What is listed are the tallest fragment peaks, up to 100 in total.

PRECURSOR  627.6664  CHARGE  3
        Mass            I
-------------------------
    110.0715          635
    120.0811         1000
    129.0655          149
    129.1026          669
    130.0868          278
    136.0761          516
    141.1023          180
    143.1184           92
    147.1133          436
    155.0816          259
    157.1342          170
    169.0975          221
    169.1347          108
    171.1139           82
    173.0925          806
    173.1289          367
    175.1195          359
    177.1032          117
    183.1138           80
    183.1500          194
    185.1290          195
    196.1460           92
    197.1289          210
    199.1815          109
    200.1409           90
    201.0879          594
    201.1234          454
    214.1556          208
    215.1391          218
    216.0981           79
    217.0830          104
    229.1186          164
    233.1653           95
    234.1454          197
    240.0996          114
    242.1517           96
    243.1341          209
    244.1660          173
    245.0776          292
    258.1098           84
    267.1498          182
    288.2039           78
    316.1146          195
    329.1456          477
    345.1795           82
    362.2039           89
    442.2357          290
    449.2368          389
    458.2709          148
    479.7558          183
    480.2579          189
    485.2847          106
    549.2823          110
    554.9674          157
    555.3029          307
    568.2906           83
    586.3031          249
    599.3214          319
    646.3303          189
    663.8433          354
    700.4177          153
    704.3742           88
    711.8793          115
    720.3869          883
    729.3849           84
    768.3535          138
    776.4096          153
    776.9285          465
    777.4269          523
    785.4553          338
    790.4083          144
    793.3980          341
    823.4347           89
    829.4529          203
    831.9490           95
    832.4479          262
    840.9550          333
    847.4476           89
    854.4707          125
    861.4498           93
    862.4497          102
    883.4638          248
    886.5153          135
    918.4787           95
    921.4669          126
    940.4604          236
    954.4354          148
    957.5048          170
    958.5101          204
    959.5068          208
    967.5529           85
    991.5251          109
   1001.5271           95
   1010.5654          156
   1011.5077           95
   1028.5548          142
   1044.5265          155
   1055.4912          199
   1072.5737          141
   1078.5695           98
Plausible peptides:
1. AEQILEAVRDAVHSQSK	99%
Modified residues: none
Molecular formula: C79H133N25O28
Mass error: +1.2 ppm
Intensity explained: 39%
Cleavages seen: 11 of 16
Measured neutral mass: 1879.977 Da
Order taken from the database: A1-E2, A7-V8, D10-H13
Identified fragments: 110.07: Imm-H, 129.10: y1-18, 130.09: y1-17, 147.11: y1, 173.09: a2, 201.09: b2, 234.15: y2, 329.15: b3, 345.18: y3-17, 362.20: y3, 442.24: b4, 449.24: y4, 568.29: y5-18, 599.32: y11^2, 663.84: y12^2, 711.88: y13-17^2, 720.39: y13^2, 776.93: y14^2, 777.43: y14^2+i, 831.95: y15-18^2, 832.45: y15-17^2, 840.96: y15^2, 854.47: b8, 1010.57: b9

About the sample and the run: Sample origin: Triticum aestivum. Recorded for this sample: material: protoplasts; genotype: transient expression of TaSGT1-GFP; treatment: bait TaSGT1-GFP; time: 16 h after transfection; extract: immunoprecipitation eluate. Protease used: trypsin. The peptide ions were fragmented by HCD.